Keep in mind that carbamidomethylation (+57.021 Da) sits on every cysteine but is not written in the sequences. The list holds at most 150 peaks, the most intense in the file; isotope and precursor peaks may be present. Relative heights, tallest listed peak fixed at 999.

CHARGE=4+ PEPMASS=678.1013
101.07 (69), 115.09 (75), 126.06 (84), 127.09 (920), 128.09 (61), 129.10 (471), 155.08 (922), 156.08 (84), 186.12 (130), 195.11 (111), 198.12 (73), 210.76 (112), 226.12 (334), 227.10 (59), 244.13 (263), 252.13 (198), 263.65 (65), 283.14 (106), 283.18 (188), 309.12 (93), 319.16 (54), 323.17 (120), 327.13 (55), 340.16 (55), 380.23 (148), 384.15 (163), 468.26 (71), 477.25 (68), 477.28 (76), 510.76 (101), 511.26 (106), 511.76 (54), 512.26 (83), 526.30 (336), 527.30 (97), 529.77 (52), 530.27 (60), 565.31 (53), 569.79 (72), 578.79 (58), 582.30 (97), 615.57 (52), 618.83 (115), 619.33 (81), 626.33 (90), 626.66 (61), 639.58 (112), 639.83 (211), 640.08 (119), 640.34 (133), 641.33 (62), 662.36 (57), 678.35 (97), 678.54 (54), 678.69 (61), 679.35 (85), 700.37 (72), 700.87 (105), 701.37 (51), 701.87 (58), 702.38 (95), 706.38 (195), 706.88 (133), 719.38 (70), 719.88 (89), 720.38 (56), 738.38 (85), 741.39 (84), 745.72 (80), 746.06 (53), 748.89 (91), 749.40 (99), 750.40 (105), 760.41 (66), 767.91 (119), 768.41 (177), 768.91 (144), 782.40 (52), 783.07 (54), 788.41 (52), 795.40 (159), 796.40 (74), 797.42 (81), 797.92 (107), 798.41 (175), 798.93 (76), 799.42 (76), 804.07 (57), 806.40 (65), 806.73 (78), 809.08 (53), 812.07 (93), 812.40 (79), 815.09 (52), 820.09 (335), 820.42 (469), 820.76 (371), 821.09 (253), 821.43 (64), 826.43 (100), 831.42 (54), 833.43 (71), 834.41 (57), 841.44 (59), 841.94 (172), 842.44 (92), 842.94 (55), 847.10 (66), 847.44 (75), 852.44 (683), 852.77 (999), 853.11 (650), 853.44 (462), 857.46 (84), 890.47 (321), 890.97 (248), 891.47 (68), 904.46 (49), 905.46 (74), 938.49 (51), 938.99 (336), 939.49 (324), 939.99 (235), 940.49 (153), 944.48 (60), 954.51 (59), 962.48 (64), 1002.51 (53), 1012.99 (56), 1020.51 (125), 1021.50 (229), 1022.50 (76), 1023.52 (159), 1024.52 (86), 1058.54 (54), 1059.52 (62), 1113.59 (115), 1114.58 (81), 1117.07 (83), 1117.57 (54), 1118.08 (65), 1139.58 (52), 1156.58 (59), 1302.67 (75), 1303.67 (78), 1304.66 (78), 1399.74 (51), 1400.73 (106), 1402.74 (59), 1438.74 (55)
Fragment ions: imm Q at 101.07, a2 at 127.09, a2 iso1 at 128.09, y1-H2O at 129.10, b2 at 155.08, b2 iso1 at 156.08, int. GK at 186.12, int. PP at 195.11, int. PQ-CO at 198.12, int. PQ at 226.12, int. PQ[Deamidated] at 227.10, y2-H2O at 244.13, b3 at 252.13, int. PQG at 283.14, int. PGK at 283.18, y3 at 319.16, int. PPQ at 323.17, int. PQGG at 340.16, int. PPGK at 380.23, int. NKPQ at 468.26, b5 at 477.25, int. PPPGK at 477.28, y10++ at 511.26, y10++ iso1 at 511.76, b11++ at 529.77, b11++ iso1 at 530.27, int. PQGGNK at 582.30, y19+++ at 626.33, y19+++ iso1 at 626.66, y26++++ at 639.58, y26++++ iso1 at 639.83, y26++++ iso2 at 640.08, y26++++ iso3 at 640.34, y6 at 641.33, y14++ at 700.87, y14++ iso1 at 701.37, y14++ iso2 at 701.87, y14++ iso3 at 702.38, y7 at 738.38, y15++ at 749.40, y8 at 795.40, y8 iso1 at 796.40, y16++ at 797.92, y25+++ at 820.09, y25+++ iso1 at 820.42, y25+++ iso2 at 820.76, y25+++ iso3 at 821.09, y17++ at 826.43, b9 at 833.43, y26+++ at 852.44, y26+++ iso1 at 852.77, y26+++ iso2 at 853.11, y26+++ iso3 at 853.44, y18++ at 890.47, y18++ iso1 at 890.97, y18++ iso2 at 891.47, y19++ at 938.99, y19++ iso1 at 939.49, y19++ iso2 at 939.99, y19++ iso3 at 940.49, y10 at 1021.50, y10 iso1 at 1022.50, b11 at 1058.54, y23++ at 1117.07, y23++ iso1 at 1117.57, y23++ iso2 at 1118.08, y13 at 1303.67, y13 iso1 at 1304.66, y14 at 1400.73
Leading candidate: GPPPQGGNKPQGPPPPGKPQ[Deamidated]GPPPQGDK
Certainty: leaning, 70%
Not ruled out: GPPPQGGNKPQ[Deamidated]GPPPPGKPQGPPPQGDK (doubtful, 25%)
The site of the modification is ambiguous.
Precursor neutral mass: 2708.376 Da

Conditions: Taxon: Homo sapiens. Conditions of this sample: material: stimulated saliva; extract: LysC and trypsin digest; method: nano-LC C18 reversed phase, Q Exactive HF, top12 DDA HCD. Fragmentation used: HCD.